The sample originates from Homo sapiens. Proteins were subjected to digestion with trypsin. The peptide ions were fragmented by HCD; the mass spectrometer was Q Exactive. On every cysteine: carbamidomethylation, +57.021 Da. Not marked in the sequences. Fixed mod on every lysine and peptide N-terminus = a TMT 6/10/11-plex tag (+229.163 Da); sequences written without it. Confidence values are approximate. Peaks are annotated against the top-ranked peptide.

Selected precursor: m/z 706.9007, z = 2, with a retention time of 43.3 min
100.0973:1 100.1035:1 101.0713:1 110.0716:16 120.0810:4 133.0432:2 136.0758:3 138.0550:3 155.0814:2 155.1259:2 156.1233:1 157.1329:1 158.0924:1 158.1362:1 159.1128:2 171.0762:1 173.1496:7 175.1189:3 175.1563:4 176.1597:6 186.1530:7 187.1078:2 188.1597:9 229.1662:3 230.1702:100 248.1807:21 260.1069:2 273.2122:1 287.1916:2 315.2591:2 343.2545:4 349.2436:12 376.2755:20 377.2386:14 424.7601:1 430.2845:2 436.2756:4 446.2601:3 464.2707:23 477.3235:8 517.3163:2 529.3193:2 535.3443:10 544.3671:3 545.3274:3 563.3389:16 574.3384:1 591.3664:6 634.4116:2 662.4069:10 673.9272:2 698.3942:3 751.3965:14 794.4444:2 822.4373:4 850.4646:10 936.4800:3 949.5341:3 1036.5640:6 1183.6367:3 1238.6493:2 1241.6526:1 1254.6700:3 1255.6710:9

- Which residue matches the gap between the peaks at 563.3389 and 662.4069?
  The interval measures 99.0680 and matches valine (V), residue mass 99.0684.

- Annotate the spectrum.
  F immonium (120.0810), C(cam) immonium (133.0432), internal SV-CO (159.1128), internal SV (187.1078), tag ion (230.1702), internal VC (260.1069), a1 (349.2436), y1 (376.2755), b1 (377.2386), a2 (436.2756), b2-H2O (446.2601), b2 (464.2707), y2 (477.3235), a3 (535.3443), b3-H2O (545.3274), b3 (563.3389), y3-NH3 (574.3384), y3 (591.3664), a4 (634.4116), b4 (662.4069), precursor-NH3++ (698.3942), y4 (751.3965), a5 (794.4444), b5 (822.4373), y5 (850.4646), b6 (936.4800), y6 (949.5341), y7 (1036.5640)

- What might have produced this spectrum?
  FSVVCNTK 0.99

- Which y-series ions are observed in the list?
  y1, y2, y3, y4, y5, y6 and y7.

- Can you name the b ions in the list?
  b1, b2, b3, b4, b5 and b6.

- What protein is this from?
  ATP-binding cassette sub-family A member 6 (ABCA6, Q8N139), residues 962 to 969.

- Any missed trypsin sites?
  None.